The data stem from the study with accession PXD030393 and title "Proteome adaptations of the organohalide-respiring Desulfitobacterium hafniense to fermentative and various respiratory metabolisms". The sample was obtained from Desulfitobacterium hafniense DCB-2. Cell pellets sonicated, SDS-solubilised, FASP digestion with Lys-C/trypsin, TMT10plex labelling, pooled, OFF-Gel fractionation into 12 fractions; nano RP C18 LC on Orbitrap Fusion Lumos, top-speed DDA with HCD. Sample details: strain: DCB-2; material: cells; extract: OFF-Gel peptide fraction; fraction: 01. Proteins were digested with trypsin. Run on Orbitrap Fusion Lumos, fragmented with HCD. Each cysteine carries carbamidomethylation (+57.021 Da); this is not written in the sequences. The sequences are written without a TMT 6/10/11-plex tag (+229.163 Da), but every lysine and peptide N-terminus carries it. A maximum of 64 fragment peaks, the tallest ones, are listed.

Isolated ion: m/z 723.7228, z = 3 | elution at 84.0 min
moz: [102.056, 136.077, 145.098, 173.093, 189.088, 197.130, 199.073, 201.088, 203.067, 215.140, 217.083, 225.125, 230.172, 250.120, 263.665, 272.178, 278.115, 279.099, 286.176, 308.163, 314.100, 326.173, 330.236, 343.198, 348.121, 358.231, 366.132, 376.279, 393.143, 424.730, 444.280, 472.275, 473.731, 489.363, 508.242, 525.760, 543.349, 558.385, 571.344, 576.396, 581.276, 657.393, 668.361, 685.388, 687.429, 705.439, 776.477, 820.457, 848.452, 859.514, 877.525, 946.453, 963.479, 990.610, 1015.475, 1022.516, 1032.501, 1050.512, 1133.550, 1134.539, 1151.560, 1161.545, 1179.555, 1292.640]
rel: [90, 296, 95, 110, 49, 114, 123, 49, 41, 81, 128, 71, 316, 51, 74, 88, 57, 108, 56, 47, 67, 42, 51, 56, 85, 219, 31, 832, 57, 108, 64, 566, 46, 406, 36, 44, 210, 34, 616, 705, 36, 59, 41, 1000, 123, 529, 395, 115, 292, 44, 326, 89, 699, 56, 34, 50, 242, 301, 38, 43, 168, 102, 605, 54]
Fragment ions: 376.279 -> y1 +K, 489.363 -> y2 +L, 576.396 -> y3 +S, 705.439 -> y4 +E, 776.477 -> y5 +A, 877.525 -> y6 +T, 990.610 -> y7 +L, 358.231 -> b1 +Q, 472.275 -> b2 +N, 571.344 -> b3 +V, 685.388 -> b4 +N, 848.452 -> b5 +Y, 963.479 -> b6 +D, 1050.512 -> b7 +S, 1179.555 -> b8 +E, 1292.640 -> b9 +L, 558.385 -> y3-H2O, 687.429 -> y4-H2O, 859.514 -> y6-H2O, 668.361 -> b4-NH3, 946.453 -> b6-NH3, 1032.501 -> b7-H2O, 1161.545 -> b8-H2O, 330.236 -> a1, 444.280 -> a2, 543.349 -> a3, 657.393 -> a4, 820.457 -> a5, 1022.516 -> a7, 1151.560 -> a8, 145.098 -> int TA-CO, 173.093 -> int TA, 189.088 -> int SE-CO, 197.130 -> int LT-H2O, 199.073 -> int SE-H2O, 201.088 -> int AE, 203.067 -> int DS, 215.140 -> int LT, 217.083 -> int SE, 250.120 -> int NY-CO, 278.115 -> int NY, 279.099 -> int YD, 286.176 -> int LTA, 348.121 -> int YDS-H2O, 366.132 -> int YDS, 393.143 -> int NYD, 102.056 -> E immonium, 136.077 -> Y immonium, 230.172 -> cleaved tag
Best hit: QNVNYDSELTAESLK, probability 99%
Mods: only the fixed ones; Elemental formula: C88[13C]8H155N21[15N]2O33; Calculated monoisotopic mass: 2168.1367 Da; Intensity explained: 93%; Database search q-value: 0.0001; Protein match: Pyruvate, phosphate dikinase (Dhaf_4251, B8FUI7); Observed mass: 2168.147 Da; Residues the ladder does not order: none